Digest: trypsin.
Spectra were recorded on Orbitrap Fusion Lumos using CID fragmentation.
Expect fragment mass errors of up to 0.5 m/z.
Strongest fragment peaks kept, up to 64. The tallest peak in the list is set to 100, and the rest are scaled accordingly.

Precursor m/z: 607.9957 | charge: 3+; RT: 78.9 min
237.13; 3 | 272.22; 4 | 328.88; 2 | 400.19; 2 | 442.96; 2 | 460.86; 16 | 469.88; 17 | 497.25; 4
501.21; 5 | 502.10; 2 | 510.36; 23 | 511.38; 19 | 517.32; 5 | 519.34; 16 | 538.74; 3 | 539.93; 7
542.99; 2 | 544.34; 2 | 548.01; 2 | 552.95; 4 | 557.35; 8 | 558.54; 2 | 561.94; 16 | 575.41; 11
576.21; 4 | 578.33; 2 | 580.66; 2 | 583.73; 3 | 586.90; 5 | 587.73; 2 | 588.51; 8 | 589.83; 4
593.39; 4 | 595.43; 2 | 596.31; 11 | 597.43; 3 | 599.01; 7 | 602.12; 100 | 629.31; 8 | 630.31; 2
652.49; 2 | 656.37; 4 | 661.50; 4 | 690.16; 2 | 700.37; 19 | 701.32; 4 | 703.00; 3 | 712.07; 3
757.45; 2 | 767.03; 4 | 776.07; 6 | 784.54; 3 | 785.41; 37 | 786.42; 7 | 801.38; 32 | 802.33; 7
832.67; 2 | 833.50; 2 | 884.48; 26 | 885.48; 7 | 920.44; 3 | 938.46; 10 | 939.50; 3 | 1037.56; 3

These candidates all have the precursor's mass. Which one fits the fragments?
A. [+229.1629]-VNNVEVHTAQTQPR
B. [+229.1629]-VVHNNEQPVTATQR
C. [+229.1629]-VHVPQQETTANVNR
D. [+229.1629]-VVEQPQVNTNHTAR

A: [+229.1629]-VNNVEVHTAQTQPR. A count of matched b and y ions gives 24 for A, 3 for B, 5 for C and 2 for D.

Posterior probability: 0.99
Assignments:
y(2)	272.22
y(3)	400.19
y(4)	501.21
y(5)	629.31
y(6)	700.37
y(7)	801.38
y(8)	938.46
y(8)++	469.88
y(9)	1037.56
y(9)++	519.34
y(10)++	583.73
b(3)	557.35
b(4)	656.37
b(5)	785.41
b(6)	884.48
b(8)++	561.94
b(10)++	661.50
b(12)++	776.07
y(8)-H2O	920.44
y(9)-H2O++	510.36
a(5)	757.45
y(12)+++ or y(8)-H2O++	460.86
precursor-H2O+++	602.12
y(4) isotope	502.10
b(3) isotope	558.54
y(5) isotope	630.31
y(6) isotope	701.32
b(5) isotope	786.42
y(7) isotope	802.33
b(6) isotope	885.48
y(8) isotope	939.50